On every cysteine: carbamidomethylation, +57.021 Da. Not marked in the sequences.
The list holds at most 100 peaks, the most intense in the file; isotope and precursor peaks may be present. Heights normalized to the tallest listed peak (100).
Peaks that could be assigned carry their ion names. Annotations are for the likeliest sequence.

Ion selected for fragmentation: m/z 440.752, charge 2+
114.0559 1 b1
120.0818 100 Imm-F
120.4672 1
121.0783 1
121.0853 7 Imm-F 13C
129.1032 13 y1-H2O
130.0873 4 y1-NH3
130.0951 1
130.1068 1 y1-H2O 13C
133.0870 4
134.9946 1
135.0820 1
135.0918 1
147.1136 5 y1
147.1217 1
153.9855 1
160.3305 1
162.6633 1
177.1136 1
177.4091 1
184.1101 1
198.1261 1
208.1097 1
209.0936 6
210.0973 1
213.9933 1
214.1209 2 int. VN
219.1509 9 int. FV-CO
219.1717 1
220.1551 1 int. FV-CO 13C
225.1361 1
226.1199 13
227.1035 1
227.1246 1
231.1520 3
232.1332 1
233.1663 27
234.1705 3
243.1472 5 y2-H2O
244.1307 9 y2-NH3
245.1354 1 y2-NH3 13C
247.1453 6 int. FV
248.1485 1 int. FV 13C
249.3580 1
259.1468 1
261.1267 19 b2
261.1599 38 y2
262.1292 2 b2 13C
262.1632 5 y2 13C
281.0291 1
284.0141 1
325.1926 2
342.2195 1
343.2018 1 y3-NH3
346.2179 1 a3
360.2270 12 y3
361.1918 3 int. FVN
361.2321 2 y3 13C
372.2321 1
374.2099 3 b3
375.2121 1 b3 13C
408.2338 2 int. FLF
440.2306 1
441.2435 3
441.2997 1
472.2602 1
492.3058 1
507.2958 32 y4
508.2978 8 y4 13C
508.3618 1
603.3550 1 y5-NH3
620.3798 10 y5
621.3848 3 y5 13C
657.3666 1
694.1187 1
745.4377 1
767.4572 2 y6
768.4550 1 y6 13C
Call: [+42.0106]-AFLFVNK, probability 0.99
Mods: acetylation on the N-terminus; Calculated monoisotopic mass: 879.4854 Da; Bond coverage: 6 of 6; Organism: Homo sapiens; Order not fixed by the main ion series: none

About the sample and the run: Origin (species): Homo sapiens. The digesting enzyme was trypsin. Tandem mass spectra were obtained by HCD.